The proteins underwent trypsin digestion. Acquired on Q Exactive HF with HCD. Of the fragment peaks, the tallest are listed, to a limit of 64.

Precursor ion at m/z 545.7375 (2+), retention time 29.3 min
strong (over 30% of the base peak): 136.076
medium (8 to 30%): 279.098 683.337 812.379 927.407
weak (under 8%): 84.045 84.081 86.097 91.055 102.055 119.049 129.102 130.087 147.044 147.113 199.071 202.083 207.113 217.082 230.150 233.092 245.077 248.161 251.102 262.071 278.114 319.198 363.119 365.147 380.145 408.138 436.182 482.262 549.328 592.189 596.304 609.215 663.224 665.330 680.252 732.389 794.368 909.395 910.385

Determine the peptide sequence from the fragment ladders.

Charge 2+ and m/z 545.7375 put the neutral mass of the precursor at 1089.460 Da.

The y-ion series, read from the C-terminus, with a start of 19.018 (water plus a proton):
y1 147.113: +128.095 = K
y2 248.161: +101.048 = T
y3 319.198: +71.037 = A
y4 482.262: +163.064 = Y
y5 596.304: +114.042 = N
y6 683.337: +87.033 = S
y7 812.379: +129.042 = E
y8 927.407: +115.028 = a mass that would fit D
Intact peptide (MH+) less the final y ion: 163.06 = Y

With a proton (1.007) as the starting point, the b ladder from the N-terminus reads:
b2 279.098: +278.091 = a gap that may be D + Y, or F + M, or M + M(+15.99) (this step gives no order)
b3 408.138: +129.040 = E
b5 609.215: +201.077 = a gap that may be N + S (this step gives no order)

That gives Y(115.028 Da)ESNYATK; these steps do not settle the rest.

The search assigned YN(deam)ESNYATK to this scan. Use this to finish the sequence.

Gap 115.028 -> N(deam) (115.027)
Total: 1089.461 Da calculated, 1089.460 Da from the precursor.

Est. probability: 0.99
Peak annotations:
84.045  immonium E-H2O
84.081  immonium K-NH3
102.055  immonium E
129.102  y1-H2O+
130.087  y1-NH3+
136.076  immonium Y
147.113  y1+
199.071  int(ES-H2O)
202.083  int(SN)
217.082  int(ES)
230.150  y2-H2O+
245.077  int(N(deam)E)
248.161  y2+
251.102  a2+
262.071  b2-NH3+
278.114  int(NY)
279.098  b2+
319.198  y3+
365.147  int(SNY)
380.145  a3+
408.138  b3+
436.182  int(SNYA)
482.262  y4+
592.189  b5-NH3+
596.304  y5+
609.215  b5+
665.330  y6-H2O+
683.337  y6+
794.368  y7-H2O+
812.379  y7+
909.395  y8-H2O+
910.385  y8-NH3+
927.407  y8+